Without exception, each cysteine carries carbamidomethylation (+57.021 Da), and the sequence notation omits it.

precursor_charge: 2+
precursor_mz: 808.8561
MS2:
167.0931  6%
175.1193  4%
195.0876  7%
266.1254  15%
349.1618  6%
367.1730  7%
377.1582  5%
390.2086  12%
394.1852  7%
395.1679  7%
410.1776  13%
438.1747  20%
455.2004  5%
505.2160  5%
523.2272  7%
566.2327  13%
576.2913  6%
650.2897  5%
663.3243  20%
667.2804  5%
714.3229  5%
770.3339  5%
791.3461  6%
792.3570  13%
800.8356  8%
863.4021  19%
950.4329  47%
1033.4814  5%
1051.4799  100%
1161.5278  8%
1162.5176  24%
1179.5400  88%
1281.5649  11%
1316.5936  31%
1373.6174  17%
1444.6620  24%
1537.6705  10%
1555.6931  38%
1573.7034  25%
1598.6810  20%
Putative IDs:
- (carb)-EAGHQTSAESWGTGR (0.90)
Theoretical neutral mass: 1615.6975 Da
Share of listed intensity explained: 78%
Neutral mass: 1615.698 Da
Stretches of unproven order: G12-G14
Annotation:
ion	m/z
internal GH-CO	167.0931
y1	175.1193
internal GH	195.0876
internal HQ	266.1254
internal HQT-H2O	349.1618
internal HQT	367.1730
y4	390.2086
internal AGHQ	394.1852
a4	410.1776
b4	438.1747
b5	566.2327
y5	576.2913
y12-NH3++	650.2897
y6	663.3243
b6	667.2804
y14-NH3++	714.3229
y7	792.3570
y8	863.4021
y9	950.4329
y10-H2O	1033.4814
y10	1051.4799
y11-H2O	1161.5278
y11-NH3	1162.5176
y11	1179.5400
y12	1316.5936
y13	1373.6174
y14	1444.6620

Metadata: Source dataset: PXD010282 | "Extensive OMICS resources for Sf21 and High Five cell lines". The study covers Spodoptera frugiperda and Trichoplusia ni. Sample conditions: strain: High Five; material: cells; extract: tryptic peptides, high pH reversed-phase prefractionated; method: MaxQuant Andromeda peak list, HCD FTMS. enzyme=trypsin. Fragment m/z values are singly charged equivalents where a charge could be assigned, and as recorded otherwise.